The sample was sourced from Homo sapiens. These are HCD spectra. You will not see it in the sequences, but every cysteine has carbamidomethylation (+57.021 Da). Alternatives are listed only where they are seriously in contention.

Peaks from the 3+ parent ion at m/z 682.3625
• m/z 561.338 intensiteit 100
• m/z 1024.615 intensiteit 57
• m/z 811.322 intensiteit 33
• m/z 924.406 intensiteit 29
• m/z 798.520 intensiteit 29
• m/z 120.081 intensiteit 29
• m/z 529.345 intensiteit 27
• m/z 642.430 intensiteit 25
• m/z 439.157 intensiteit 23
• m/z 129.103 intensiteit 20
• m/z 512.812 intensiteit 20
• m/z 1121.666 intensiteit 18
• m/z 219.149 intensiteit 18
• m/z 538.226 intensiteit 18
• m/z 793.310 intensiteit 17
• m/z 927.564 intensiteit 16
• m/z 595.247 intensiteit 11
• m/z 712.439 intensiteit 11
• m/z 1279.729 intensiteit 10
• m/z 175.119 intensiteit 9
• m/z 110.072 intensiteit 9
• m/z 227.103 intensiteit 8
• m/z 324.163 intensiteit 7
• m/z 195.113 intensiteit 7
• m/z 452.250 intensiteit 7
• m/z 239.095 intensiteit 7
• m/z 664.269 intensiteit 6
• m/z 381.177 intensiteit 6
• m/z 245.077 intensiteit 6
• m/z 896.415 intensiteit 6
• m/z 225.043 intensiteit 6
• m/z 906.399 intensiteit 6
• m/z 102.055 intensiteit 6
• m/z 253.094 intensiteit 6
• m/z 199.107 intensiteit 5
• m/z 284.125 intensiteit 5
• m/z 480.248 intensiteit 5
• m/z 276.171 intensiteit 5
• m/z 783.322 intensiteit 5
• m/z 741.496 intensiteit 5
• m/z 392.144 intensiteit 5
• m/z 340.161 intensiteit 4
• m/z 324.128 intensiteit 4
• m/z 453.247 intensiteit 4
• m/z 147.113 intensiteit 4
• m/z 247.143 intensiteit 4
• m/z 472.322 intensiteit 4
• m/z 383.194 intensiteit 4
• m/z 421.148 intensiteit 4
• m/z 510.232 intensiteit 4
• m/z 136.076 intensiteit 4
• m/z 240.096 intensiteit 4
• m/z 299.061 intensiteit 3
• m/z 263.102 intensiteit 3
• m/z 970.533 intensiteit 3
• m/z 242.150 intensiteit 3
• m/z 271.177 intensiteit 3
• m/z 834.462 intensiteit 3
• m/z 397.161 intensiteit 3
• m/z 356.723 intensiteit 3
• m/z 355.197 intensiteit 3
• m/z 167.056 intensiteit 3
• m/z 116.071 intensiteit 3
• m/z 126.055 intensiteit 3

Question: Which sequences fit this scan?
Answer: ADHDVGSELPPEGVLGALLR
Chance of being right: 0.99

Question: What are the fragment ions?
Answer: 102.06 E immonium; 110.07 H immonium; 175.12 y1; 195.11 int(PP); 199.11 int(PE-CO); 227.10 int(PE); 242.15 int(LGA); 253.09 int(DH); 271.18 y2-NH3; 284.13 int(PEG); 324.13 b3; 381.18 int(PPEG); 383.19 int(PEGV); 397.16 b8-H2O++; 421.15 b4-H2O; 439.16 b4; 472.32 y4; 480.25 int(PPEGV); 510.23 a5; 512.81 y10++; 529.35 y5; 538.23 b5; 561.34 y11++; 595.25 b6; 642.43 y6; 664.27 b7-H2O; 741.50 y7; 783.32 a8; 793.31 b8-H2O; 798.52 y8; 811.32 b8; 896.42 a9; 906.40 b9-H2O; 924.41 b9; 927.56 y9; 1024.62 y10; 1121.67 y11

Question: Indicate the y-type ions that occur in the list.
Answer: y1, y4, y5, y6, y7, y8, y9, y10 and y11.

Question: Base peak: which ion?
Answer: m/z 561.338: y11++, the last 11 residues (PPEGVLGALLR), charge 2+.

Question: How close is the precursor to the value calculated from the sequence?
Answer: By calculation the m/z is 682.3602, which means an error of +3.3 ppm.